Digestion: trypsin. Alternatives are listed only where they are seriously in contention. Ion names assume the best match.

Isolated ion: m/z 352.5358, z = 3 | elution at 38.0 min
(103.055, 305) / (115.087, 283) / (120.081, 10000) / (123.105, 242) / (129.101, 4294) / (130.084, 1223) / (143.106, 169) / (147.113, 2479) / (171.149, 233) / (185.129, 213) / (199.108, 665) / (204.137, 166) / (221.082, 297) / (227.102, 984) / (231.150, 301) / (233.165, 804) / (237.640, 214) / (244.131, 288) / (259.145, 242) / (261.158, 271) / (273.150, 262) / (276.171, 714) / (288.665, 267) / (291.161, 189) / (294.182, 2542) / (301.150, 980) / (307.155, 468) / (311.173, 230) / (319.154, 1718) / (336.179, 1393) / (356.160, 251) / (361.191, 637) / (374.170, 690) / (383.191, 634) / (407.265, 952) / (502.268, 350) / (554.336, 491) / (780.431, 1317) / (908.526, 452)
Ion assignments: 147.113 [y1]; 294.182 [y2]; 407.265 [y3]; 204.137 [y3++]; 554.336 [y4]; 780.431 [y6]; 908.526 [y7]; 276.171 [b2]; 502.268 [b4]; 130.084 [y1-NH3]; 259.145 [b2-NH3]; 199.108 [internal PE-CO]; 227.102 [internal PE]; 233.165 [internal FL-CO]; 261.158 [internal FL]; 356.160 [internal PEF-H2O]; 374.170 [internal PEF]; 120.081 [imm F]
Candidates, best first: {"FKPEFLFK": "99%"}
PTMs: none
Elemental formula: C55H78N10O11
Explained intensity: 64%
Bond coverage: 6 of 7
Termini: one end was not made by the enzyme